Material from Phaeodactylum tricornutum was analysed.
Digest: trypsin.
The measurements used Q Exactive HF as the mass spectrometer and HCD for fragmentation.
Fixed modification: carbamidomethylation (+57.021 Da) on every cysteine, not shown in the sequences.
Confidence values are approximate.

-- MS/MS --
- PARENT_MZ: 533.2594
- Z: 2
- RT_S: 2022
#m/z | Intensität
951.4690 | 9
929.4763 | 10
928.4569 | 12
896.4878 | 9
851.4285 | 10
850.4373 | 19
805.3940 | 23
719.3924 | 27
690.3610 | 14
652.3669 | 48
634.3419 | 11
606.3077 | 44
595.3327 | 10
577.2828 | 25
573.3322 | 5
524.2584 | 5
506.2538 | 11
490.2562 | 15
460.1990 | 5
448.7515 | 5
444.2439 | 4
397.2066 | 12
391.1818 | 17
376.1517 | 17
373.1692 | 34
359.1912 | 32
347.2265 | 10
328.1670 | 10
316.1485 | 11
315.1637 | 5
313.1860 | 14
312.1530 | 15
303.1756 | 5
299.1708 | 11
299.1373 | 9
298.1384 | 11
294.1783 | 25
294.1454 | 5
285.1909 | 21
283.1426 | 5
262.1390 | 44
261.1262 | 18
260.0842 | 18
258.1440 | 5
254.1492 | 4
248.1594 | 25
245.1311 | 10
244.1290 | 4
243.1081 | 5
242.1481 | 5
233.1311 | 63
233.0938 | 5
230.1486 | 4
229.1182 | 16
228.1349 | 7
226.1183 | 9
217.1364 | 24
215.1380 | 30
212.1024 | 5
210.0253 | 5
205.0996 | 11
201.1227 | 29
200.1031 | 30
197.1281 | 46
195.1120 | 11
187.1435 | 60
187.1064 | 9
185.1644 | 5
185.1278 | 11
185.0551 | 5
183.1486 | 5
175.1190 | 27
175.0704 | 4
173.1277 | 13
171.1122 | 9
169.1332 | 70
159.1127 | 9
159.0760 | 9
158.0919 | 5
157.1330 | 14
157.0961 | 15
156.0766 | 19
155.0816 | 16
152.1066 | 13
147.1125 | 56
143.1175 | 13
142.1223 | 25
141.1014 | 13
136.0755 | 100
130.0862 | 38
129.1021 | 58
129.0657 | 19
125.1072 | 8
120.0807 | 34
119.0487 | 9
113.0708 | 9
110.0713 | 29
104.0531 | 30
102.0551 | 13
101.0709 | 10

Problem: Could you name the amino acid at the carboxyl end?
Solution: K, lysine.

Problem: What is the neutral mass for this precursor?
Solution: Computed: 1064.504 Da. Method: (m/z − 1.00728) × 2.

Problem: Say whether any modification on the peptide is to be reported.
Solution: Yes. Modification entry: oxidation on M1.

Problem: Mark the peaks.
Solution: [(147.1125, "y1 +K"), (262.1390, "y2 +D"), (391.1818, "y3 +E"), (490.2562, "y4 +V"), (577.2828, "y5 +S"), (690.3610, "y6 +L"), (805.3940, "y7 +D"), (261.1262, "b2 +M[Oxidation]L"), (376.1517, "b3 +D"), (129.1021, "y1-H2O"), (130.0862, "y1-NH3"), (244.1290, "y2-H2O"), (373.1692, "y3-H2O"), (197.1281, "b2-CH4SO"), (312.1530, "b3-CH4SO"), (233.1311, "a2"), (524.2584, "precursor-H2O^2+"), (298.1384, "internal DLS-H2O"), (316.1485, "internal DLS"), (102.0551, "Imm-E"), (104.0531, "Imm-M")]

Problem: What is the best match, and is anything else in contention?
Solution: M[Oxidation]LDLSVEDK
Confidence in the match: 0.99
Other candidates: none found
Probably co-isolated: LTMISGDVTK/2 at m/z 532.79, with b2 215.1380, y2 248.1594, y3 347.2265, y6 606.3077, y7 719.3924, y8 850.4373